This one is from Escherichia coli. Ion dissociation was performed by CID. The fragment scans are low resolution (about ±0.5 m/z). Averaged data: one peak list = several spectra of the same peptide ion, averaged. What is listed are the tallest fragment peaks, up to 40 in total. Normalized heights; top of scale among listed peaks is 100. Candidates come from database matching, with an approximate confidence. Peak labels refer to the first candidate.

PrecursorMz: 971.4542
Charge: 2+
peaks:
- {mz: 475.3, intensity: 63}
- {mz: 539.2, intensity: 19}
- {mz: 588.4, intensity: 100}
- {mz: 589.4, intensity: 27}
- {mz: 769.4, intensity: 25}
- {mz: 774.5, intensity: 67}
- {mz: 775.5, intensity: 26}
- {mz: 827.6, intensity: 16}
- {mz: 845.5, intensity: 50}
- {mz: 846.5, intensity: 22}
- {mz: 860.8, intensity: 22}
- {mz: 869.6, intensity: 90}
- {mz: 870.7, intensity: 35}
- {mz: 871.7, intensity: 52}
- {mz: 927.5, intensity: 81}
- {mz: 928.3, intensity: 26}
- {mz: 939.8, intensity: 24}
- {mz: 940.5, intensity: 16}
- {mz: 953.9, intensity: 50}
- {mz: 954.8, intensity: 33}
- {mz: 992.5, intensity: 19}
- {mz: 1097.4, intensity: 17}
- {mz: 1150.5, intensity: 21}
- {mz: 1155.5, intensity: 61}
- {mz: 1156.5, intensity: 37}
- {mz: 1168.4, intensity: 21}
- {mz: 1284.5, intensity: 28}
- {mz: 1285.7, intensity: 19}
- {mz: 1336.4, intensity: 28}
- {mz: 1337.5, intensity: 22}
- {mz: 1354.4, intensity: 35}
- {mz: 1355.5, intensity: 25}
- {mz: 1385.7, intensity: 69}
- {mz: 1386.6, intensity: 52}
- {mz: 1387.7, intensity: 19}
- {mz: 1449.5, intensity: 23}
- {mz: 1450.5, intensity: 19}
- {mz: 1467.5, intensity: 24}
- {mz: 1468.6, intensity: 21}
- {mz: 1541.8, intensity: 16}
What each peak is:
- y4, 475.3
- y5 +L, 588.4
- y6 +W, 774.5
- y7 +A, 845.5
- y8 +M(ox), 992.5
- y9 +Y, 1155.5
- y10 +E, 1284.5
- y11 +T, 1385.7
- y13 +GV, 1541.8
- y15 2+ +AE, 871.7
- b10, 1097.4
- b15 2+, 869.6
- b6-H2O, 539.2
- b8-H2O, 769.4
- b11-H2O, 1150.5
- y5 13C, 589.4
- y6 13C, 775.5
- y7 13C, 846.5
- y9 13C, 1156.5
- y10 13C, 1285.7
- y11 13C, 1386.6
Top hit: TVAEGVTEYM(ox)AWLNRDA - 99%
Modifications: oxidation on M10 | Formula: C84H128N22O29S | Calculated monoisotopic mass: 1940.8938 Da | Bonds covered: 11 of 16 | Protein match: ADP-L-glycero-D-manno-heptose-6-epimerase (hldD, P67910) | Residues: 294-310 | Protein's organism: Escherichia coli | Residues whose order the peaks leave open: T1-V2, A3-E4, G5-V6, N14-R15, D16-A17